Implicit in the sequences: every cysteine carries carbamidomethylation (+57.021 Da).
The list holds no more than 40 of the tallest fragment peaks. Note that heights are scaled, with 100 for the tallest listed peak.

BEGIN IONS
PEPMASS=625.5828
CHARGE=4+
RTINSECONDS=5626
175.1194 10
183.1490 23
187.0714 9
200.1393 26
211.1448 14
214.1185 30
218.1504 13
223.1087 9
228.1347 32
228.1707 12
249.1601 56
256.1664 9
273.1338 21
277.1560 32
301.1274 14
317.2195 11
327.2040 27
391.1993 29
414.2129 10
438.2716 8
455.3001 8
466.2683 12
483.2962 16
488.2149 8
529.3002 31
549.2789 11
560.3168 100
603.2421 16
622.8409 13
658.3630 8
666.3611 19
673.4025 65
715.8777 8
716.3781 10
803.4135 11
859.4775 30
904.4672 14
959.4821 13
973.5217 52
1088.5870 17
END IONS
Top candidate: GVVNIVPGFGEDAGVALTHHPDVAK, probability 0.99
Share of listed intensity explained: 39% | Backbone bonds with an ion: 13 of 24 | Source protein: Aldehyde dehydrogenase domain-containing protein (101740694, A0A8R2APB6) | Location: 203-227
Assigned peaks:
- 200.14: y2-H2O
- 218.15: y2
- 228.13: internal AGV
- 228.17: a3
- 256.17: b3
- 317.22: y3
- 327.20: internal VNI
- 455.30: a5
- 466.27: b5-NH3
- 483.30: b5
- 488.21: internal PGFGE
- 529.30: y5
- 603.24: internal PGFGED
- 622.84: y12++
- 658.36: y13++
- 666.36: y6
- 715.88: y14++
- 716.38: y14++ M+1
- 803.41: y7
- 904.47: y8
- 959.48: y19++
- 1088.59: y10

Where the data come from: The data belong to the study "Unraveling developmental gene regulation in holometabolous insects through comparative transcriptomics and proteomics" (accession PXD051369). Sample: Bombyx mori. Sample conditions: material: whole animal; time: egg, freshly laid (white); stage: egg. Proteolysis: trypsin. Instrument: Orbitrap Exploris 480 (fragmentation by HCD).